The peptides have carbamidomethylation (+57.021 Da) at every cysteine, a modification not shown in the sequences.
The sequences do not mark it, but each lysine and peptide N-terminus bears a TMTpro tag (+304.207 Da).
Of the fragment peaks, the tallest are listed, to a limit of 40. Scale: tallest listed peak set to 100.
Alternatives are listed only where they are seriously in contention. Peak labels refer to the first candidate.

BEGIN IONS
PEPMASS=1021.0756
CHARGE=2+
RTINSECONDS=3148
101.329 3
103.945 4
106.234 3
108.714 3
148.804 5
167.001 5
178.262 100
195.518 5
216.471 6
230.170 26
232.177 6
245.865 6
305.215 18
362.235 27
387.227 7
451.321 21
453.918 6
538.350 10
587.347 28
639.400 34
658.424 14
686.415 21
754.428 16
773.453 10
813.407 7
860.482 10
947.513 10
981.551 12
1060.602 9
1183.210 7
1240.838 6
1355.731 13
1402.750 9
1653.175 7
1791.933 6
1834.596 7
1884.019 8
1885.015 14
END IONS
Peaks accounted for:
451.321: y1 +K
538.350: y2 +S
639.400: y3 +T
754.428: y4 +D
981.551: y6 +NL
1355.731: y10
362.235: b1 +G
587.347: b3 +PQ
686.415: b4 +V
773.453: b5 +S
860.482: b6 +S
947.513: b7 +S
1060.602: b8 +L
1402.750: b11 +NLD
658.424: a4
305.215: tag ion
Assignment: GPQVSSSLNLDTSK
Match probability: 99%
Not ruled out: nothing close
Modified residues: only the fixed ones | Elemental formula: C75[13C]14H151N19[15N]4O30 | Calculated monoisotopic mass: 2040.1348 Da | Error: +0.9 ppm | Intensity explained: 51% | Bond coverage: 11 of 13 | Protein: AHNAK nucleoprotein (Ahnak, E9Q616) | Organism: Mus musculus | Measured neutral mass: 2040.137 Da | Order not fixed by the main ion series: P2-Q3, N9-L10

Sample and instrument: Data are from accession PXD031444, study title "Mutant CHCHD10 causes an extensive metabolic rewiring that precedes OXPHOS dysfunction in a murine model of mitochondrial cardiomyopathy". Taxon: Mus musculus. The sample: material: heart. Cleavage enzyme: trypsin. Note that the data were acquired on Orbitrap Fusion Lumos with HCD fragmentation.